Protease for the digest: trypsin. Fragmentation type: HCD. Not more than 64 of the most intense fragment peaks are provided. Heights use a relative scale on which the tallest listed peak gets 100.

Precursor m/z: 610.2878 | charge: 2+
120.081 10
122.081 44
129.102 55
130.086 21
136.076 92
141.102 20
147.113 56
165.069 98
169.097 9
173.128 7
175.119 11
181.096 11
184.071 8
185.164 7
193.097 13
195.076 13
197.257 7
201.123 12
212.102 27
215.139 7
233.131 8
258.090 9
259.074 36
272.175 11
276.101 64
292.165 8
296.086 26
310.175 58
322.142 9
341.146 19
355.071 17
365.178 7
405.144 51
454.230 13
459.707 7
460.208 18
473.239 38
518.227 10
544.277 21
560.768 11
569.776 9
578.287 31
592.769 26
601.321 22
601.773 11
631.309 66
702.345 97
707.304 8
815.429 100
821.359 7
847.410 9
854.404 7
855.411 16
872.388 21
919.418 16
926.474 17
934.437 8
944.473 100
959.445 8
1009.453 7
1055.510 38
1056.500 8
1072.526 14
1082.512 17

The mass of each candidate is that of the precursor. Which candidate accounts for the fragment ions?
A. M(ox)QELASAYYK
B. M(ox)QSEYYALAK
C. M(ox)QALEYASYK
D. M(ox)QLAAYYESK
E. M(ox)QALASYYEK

Option A, M(ox)QELASAYYK. Totals of matched b and y ions: 12 for A, 4 for B, 6 for C, 4 for D and 4 for E.

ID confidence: 99%
Annotated peaks: {"944.473": "y8", "815.429": "y7", "702.345": "y6", "136.076": "Imm-Y", "631.309": "y5", "276.101": "b2", "310.175": "y2", "147.113": "y1", "129.102": "y1-H2O", "405.144": "b3", "1055.510": "y9-NH3", "473.239": "y3", "259.074": "b2-NH3", "578.287": "p-CH4SO 2+", "212.102": "b2-CH4SO", "130.086": "y1-NH3", "544.277": "y4", "341.146": "b3-CH4SO", "1072.526": "y9", "454.230": "b4-CH4SO", "601.773": "p-NH3 2+", "518.227": "b4", "322.142": "int(SAY)", "258.090": "b2-H2O", "292.165": "y2-H2O"}